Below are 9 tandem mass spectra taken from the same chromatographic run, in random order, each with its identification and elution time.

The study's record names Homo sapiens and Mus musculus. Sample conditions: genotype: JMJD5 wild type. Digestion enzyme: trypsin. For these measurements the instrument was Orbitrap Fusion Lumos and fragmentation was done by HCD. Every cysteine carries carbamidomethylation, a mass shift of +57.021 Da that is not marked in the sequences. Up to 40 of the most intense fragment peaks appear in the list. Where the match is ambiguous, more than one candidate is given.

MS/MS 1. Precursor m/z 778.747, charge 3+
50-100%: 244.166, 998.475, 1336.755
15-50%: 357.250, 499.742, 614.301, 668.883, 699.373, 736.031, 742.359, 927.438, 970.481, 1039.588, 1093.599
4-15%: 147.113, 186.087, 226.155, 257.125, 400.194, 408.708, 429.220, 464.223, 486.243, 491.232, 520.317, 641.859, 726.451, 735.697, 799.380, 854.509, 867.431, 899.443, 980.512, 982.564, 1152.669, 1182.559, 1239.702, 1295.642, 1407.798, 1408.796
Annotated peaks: 147.113 [y1]; 186.087 [internal-NA]; 226.155 [y2-H2O]; 244.166 [y2]; 257.125 [internal-QQ]; 357.250 [y3]; 400.194 [b8++]; 429.220 [b4]; 464.223 [b9++]; 486.243 [b5]; 491.232 [b10-NH3++]; 499.742 [b10++]; 614.301 [b6]; 668.883 [y12++]; 726.451 [y6]; 742.359 [b7]; 799.380 [b8]; 854.509 [y7]; 899.443 [a9]; 927.438 [b9]; 970.481 [a10]; 980.512 [y19-NH3++]; 982.564 [y8]; 998.475 [b10]; 1039.588 [y9]; 1152.669 [y10]; 1182.559 [b12]; 1239.702 [y11]; 1295.642 [b13]; 1336.755 [y12]; 1407.798 [y13]; 1408.796 [y13 M+1]
Suggested sequence: SRNAGQQGQAPSLGQQQQILPK, probability 0.99
Recorded at 29.6 min

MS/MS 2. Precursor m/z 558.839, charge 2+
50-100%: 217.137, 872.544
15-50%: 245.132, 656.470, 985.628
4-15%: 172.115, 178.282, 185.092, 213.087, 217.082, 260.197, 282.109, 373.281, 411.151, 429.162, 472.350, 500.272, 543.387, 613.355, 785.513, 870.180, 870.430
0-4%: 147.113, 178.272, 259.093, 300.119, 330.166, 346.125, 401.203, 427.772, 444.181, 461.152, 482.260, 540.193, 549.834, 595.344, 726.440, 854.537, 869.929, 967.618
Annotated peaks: 147.113 [y1]; 217.082 [internal-SE]; 217.137 [a2]; 245.132 [b2]; 260.197 [y2]; 330.166 [internal-LSE]; 373.281 [y3]; 401.203 [internal-SELA]; 427.772 [y8-H2O++]; 472.350 [y4]; 543.387 [y5]; 549.834 [precursor-H2O++]; 656.470 [y6]; 785.513 [y7]; 854.537 [y8-H2O]; 872.544 [y8]; 967.618 [y9-H2O]; 985.628 [y9]
Suggested sequence: MLSELAVILK, probability 0.99
Recorded at 47.3 min

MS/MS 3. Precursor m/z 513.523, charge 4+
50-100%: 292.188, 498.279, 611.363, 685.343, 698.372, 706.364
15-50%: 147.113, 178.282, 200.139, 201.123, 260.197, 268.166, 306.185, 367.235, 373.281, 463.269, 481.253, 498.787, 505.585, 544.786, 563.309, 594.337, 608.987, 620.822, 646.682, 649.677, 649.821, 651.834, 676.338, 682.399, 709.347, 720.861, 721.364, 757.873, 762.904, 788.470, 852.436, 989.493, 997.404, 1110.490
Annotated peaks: 147.113 [y1]; 200.139 [a2]; 260.197 [y2]; 306.185 [b5++]; 373.281 [y3]; 463.269 [y8++]; 481.253 [b4-NH3]; 498.279 [b4]; 498.787 [y9++]; 563.309 [y10++]; 594.337 [b5-NH3]; 611.363 [b5]; 620.822 [y11++]; 676.338 [y12-H2O++]; 682.399 [b6]; 685.343 [y12++]; 720.861 [y13++]; 721.364 [y13++ M+1]; 788.470 [y7]
Suggested sequence: NLRNLAEDEAHACAILIK, probability 0.99
Recorded at 38.5 min

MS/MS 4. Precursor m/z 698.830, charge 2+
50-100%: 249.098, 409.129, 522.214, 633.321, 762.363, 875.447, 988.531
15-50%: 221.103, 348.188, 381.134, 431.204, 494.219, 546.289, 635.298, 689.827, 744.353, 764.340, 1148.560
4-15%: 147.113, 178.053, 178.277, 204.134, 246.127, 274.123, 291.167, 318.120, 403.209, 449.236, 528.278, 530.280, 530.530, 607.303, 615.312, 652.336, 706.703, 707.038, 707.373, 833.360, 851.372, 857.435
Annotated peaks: 147.113 [y1]; 204.134 [y2]; 221.103 [a2]; 246.127 [internal-CL-CO]; 249.098 [b2]; 274.123 [internal-CL]; 291.167 [y3]; 348.188 [y4]; 381.134 [a3]; 409.129 [b3]; 449.236 [y5]; 494.219 [a4]; 522.214 [b4]; 528.278 [y6-H2O]; 546.289 [y6]; 607.303 [a5]; 615.312 [y7-H2O]; 633.321 [y7]; 635.298 [b5]; 689.827 [precursor-H2O++]; 744.353 [y8-H2O]; 762.363 [y8]; 764.340 [b6]; 833.360 [b7-H2O]; 851.372 [b7]; 857.435 [y9-H2O]; 875.447 [y9]; 988.531 [y10]; 1148.560 [y11]
Suggested sequence: (pyro)-QHCLLESPTGSGK, probability 0.99
Recorded at 28.9 min

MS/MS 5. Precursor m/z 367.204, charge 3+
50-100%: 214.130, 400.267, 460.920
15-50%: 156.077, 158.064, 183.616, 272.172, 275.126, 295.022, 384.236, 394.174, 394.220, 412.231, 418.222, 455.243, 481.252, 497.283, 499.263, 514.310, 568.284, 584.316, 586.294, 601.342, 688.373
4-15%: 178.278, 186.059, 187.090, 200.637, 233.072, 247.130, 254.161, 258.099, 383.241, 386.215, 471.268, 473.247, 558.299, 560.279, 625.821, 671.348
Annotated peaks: 200.637 [y3++]; 214.130 [b2]; 254.161 [internal-PR]; 383.241 [y3-NH3]; 384.236 [a4]; 394.220 [b4-H2O]; 400.267 [y3]; 412.231 [b4]; 471.268 [a5]; 481.252 [b5-H2O]; 497.283 [y4-NH3]; 499.263 [b5]; 514.310 [y4]; 558.299 [a6]; 568.284 [b6-H2O]; 584.316 [y5-NH3]; 586.294 [b6]; 601.342 [y5]; 671.348 [y6-NH3]; 688.373 [y6]
Suggested sequence: RGPTSSNPRK, probability 0.99
Recorded at 4.1 min

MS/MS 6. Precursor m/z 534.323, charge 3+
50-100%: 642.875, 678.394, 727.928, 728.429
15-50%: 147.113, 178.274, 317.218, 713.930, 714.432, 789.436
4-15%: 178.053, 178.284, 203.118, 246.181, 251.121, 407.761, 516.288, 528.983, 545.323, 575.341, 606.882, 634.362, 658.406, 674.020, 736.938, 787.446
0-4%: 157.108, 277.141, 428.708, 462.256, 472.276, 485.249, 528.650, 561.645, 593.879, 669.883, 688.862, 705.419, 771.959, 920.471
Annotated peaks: 147.113 [y1]; 246.181 [y2]; 317.218 [y3]; 407.761 [y7++]; 472.276 [b7++]; 528.650 [precursor-NH3+++]; 545.323 [b4]; 634.362 [b10-NH3++]; 642.875 [b10++]; 658.406 [b5]; 669.883 [b11-NH3++]; 678.394 [b11++]; 713.930 [y12-H2O++]; 714.432 [y12-H2O++ M+1]; 727.928 [b12++]; 728.429 [b12++ M+1]; 787.446 [b6]
Suggested sequence: RQFLLERLLDAVK, probability 0.99
Recorded at 48.8 min

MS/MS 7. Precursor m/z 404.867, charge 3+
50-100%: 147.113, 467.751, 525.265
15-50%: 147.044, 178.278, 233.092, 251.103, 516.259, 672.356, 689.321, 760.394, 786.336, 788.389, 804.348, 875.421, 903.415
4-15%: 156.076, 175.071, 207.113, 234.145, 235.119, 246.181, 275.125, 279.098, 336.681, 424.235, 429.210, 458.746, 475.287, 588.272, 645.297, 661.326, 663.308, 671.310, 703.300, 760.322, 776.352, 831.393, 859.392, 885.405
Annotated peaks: 147.113 [y1]; 175.071 [internal-SS]; 246.181 [y2]; 251.103 [a2]; 279.098 [b2]; 424.235 [y8++]; 458.746 [y9-H2O++]; 467.751 [y9++]; 475.287 [y5]; 516.259 [y10-H2O++]; 525.265 [y10++]
Suggested sequence: YDSSREAGTVK, probability 0.99
Recorded at 9.7 min

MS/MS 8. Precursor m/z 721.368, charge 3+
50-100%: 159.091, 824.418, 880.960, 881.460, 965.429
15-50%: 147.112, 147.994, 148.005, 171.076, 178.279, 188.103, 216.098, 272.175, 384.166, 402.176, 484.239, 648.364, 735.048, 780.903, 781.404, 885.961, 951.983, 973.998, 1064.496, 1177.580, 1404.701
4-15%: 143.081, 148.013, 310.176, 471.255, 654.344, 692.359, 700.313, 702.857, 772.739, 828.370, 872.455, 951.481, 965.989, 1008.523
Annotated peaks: 147.112 [y1]; 159.091 [imm. W]; 188.103 [a2]; 216.098 [b2]; 310.176 [y2]; 384.166 [b3-H2O]; 402.176 [b3]; 484.239 [y4]; 700.313 [y6]; 702.857 [y12++]; 780.903 [y14++]; 781.404 [y14++ M+1]; 824.418 [y15++]; 828.370 [y7]; 872.455 [y16-NH3++]; 880.960 [y16++]; 881.460 [y16++ M+1]; 965.429 [y8]; 973.998 [y17++]; 1064.496 [y9]; 1177.580 [y10]; 1404.701 [y12]
Suggested sequence: NTWLSGVNLLVHQTDSSYK, probability 0.99
Recorded at 46.1 min

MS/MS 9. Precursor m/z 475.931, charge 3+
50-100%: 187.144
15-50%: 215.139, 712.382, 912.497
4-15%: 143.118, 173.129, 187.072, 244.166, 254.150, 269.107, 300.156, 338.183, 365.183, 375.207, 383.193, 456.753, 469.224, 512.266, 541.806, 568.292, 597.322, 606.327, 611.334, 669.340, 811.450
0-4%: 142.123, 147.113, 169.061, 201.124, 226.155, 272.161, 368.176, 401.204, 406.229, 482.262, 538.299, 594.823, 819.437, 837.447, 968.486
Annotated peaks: 147.113 [y1]; 169.061 [internal-EG-H2O]; 173.129 [internal-TV-CO]; 187.072 [internal-EG]; 187.144 [a2]; 201.124 [internal-TV]; 215.139 [b2]; 226.155 [y2-H2O]; 244.166 [y2]; 254.150 [internal-GIT-H2O]; 269.107 [internal-HM]; 272.161 [internal-GIT]; 300.156 [internal-IEG]; 338.183 [internal-TVH]; 368.176 [internal-VHM]; 375.207 [y3]; 383.193 [b4-H2O]; 401.204 [b4]; 406.229 [y7++]; 456.753 [y8++]; 469.224 [internal-TVHM]; 512.266 [y4]; 541.806 [y10++]; 597.322 [b6-H2O]; 606.327 [y11++]; 611.334 [y5]; 712.382 [y6]; 811.450 [y7]; 912.497 [y8]
Suggested sequence: TIEGITVTVHMPK, probability 0.99
Recorded at 36.8 min